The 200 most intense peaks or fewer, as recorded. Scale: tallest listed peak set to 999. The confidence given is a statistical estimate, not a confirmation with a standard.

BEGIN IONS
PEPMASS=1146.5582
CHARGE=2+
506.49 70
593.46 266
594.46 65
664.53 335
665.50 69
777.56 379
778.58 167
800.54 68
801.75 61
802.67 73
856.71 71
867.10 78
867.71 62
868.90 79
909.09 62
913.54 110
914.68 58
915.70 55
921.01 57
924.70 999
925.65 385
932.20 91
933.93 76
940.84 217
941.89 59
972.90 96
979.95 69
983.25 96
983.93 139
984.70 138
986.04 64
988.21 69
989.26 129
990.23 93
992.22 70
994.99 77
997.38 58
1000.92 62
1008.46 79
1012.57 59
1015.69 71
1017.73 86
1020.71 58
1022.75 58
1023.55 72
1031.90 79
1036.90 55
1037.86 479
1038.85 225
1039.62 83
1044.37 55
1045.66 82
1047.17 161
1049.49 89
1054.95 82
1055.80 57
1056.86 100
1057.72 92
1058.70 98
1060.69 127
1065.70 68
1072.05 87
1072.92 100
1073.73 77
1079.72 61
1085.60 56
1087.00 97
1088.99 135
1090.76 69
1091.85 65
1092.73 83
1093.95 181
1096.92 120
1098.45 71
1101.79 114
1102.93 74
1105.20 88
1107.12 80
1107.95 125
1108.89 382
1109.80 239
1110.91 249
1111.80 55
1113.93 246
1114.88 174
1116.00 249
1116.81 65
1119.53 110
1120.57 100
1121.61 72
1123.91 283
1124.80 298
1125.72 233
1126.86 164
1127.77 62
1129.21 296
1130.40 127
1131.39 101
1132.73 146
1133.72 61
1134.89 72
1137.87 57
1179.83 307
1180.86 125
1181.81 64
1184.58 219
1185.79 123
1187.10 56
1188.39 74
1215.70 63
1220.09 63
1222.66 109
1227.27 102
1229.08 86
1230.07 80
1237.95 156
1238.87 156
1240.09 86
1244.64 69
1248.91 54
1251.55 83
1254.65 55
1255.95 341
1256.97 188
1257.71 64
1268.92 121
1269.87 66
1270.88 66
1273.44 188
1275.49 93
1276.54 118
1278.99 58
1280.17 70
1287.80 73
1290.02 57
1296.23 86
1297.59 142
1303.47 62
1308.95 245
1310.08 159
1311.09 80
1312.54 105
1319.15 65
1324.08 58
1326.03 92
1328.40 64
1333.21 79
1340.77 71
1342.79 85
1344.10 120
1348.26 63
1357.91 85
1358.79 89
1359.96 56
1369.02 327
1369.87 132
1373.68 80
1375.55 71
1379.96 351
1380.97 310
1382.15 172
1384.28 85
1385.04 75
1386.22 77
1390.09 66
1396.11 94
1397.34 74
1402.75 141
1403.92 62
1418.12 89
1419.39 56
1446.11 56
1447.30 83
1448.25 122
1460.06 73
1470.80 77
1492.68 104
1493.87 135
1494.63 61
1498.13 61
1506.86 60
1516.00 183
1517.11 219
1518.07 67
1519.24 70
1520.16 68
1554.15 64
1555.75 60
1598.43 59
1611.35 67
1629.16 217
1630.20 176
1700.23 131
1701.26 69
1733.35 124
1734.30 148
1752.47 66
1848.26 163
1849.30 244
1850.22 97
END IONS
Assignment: ALMEPEEIAEAALFLASDESR
Match confidence: 99%
Mods: none
Calculated monoisotopic mass: 2291.0991 Da
Protein's organism: Selaginella moellendorffii
Observed mass: 2291.102 Da
Order not shown by the fragments: A1-L2, P5-E7, D18-R21
Matched peaks: 924.70 (y8) | 1037.86 (y9) | 925.65 (y8+i) | 1108.89 (y10) | 777.56 (y7) | 1379.96 (y13) | 1255.95 (b12) | 664.53 (y6) | 1369.02 (b13) | 1380.97 (y13+i) | 1179.83 (y11) | 593.46 (y5) | 1113.93 (b10) | 1308.95 (y12) | 1109.80 (y10+i) | 1038.85 (y9+i) | 1629.16 (b15) | 1256.97 (b12+i) | 1516.00 (b14) | 1630.20 (b15+i) | 1114.88 (b10+i) | 778.58 (y7+i) | 1848.26 (y17) | 1310.08 (y12+i) | 1369.87 (b13+i) | 1700.23 (b16) | 989.26 (y18^2) | 1180.86 (y11+i) | 913.54 (b8) | 1054.95 (y19^2) | 506.49 (y4) | 1701.26 (b16+i) | 1090.76 (y10-H2O) | 665.50 (y6+i) | 800.54 (b7) | 594.46 (y5+i) | 1020.71 (y9-NH3) | 914.68 (b8+i)

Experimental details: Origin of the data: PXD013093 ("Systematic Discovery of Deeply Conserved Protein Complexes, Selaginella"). The sample originates from Selaginella moellendorffii. Sample details: run type: fraction series; material: green tissue; extract: native protein extract, size exclusion chromatography; fraction: SEC fraction 23. Enzyme: trypsin. Measurements were performed with Orbitrap Fusion Lumos as the instrument. Expect fragment mass errors of up to 0.5 m/z.